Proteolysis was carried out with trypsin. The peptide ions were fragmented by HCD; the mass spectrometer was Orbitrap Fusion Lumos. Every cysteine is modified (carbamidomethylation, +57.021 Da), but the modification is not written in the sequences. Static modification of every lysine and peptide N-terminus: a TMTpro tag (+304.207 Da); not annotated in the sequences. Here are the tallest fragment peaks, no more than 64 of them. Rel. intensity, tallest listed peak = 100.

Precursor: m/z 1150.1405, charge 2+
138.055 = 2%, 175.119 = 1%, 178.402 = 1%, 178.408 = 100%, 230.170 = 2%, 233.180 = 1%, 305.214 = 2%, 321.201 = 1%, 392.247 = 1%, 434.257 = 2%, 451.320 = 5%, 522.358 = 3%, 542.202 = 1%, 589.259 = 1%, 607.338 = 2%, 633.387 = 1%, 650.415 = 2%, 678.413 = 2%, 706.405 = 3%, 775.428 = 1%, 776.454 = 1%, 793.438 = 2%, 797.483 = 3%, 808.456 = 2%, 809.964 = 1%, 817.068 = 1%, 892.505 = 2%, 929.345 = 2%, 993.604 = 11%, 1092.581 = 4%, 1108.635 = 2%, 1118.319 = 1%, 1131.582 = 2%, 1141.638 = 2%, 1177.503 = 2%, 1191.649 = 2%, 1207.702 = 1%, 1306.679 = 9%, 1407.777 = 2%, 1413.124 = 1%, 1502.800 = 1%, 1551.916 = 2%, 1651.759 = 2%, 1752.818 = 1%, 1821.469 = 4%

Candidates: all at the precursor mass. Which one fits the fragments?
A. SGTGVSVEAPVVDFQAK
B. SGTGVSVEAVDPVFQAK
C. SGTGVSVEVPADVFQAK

Best fit: B

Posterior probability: 99%
Fragment assignments:
305.21: whole tag
392.25: b_1
451.32: y_1
522.36: y_2
607.34: b_4
633.39: y_3-NH3
650.42: y_3
678.41: a_5
706.41: b_5
775.43: b_6-H2O
793.44: b_6
797.48: y_4
892.51: b_7
993.60: y_6
1092.58: b_9
1108.64: y_7
1141.64: prec-NH3 2+
1191.65: b_10
1207.70: y_8
1306.68: b_11
1407.78: y_10
1502.80: b_13